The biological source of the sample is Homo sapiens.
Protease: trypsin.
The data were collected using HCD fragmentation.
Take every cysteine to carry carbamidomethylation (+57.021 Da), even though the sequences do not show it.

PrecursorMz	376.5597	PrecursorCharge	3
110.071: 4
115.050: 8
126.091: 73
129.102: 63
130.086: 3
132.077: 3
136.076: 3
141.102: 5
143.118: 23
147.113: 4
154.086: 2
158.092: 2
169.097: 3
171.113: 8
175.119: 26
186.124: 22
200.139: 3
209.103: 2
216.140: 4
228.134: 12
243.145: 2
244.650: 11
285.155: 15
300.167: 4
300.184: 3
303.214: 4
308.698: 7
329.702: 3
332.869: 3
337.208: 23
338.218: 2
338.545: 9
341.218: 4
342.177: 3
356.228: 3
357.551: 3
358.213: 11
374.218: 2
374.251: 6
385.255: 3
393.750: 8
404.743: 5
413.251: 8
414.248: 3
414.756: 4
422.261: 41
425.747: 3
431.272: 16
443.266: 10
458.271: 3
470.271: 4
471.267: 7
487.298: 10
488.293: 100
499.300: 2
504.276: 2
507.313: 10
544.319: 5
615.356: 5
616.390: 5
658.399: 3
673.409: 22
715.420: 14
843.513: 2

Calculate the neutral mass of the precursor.
1126.657 Da. Working: subtract the proton mass 1.00728 from the m/z, then multiply by 3.

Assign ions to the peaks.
[(115.05, "int(GG)"), (143.12, "int(GL-CO)"), (158.09, "y1-NH3"), (171.11, "int(GL)"), (175.12, "y1"), (186.12, "int(GK)"), (200.14, "int(AK)"), (216.14, "y4++"), (228.13, "b5++"), (243.15, "int(GKG)"), (244.65, "y5++"), (285.16, "b3"), (300.17, "int(GKGG)"), (300.18, "y6-NH3++"), (303.21, "y2"), (308.70, "y6++"), (337.21, "y7++"), (342.18, "b4"), (356.23, "int(GKGL)"), (374.25, "y3"), (393.75, "y8++"), (414.25, "y4-NH3"), (422.26, "y9++"), (431.27, "y4"), (471.27, "y5-NH3"), (488.29, "y5"), (616.39, "y6"), (673.41, "y7"), (843.51, "y9")]

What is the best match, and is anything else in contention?
#1 [Acetyl]-GGKGLGKGGAKR (prob. 85%)
#2 GGK[Acetyl]GLGKGGAKR (prob. 10%)
Localization is not certain.

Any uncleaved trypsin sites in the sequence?
3 in total, after K3, K7 and K11.

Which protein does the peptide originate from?
Histone H4 (H4C1, P62805), residues 7 to 18.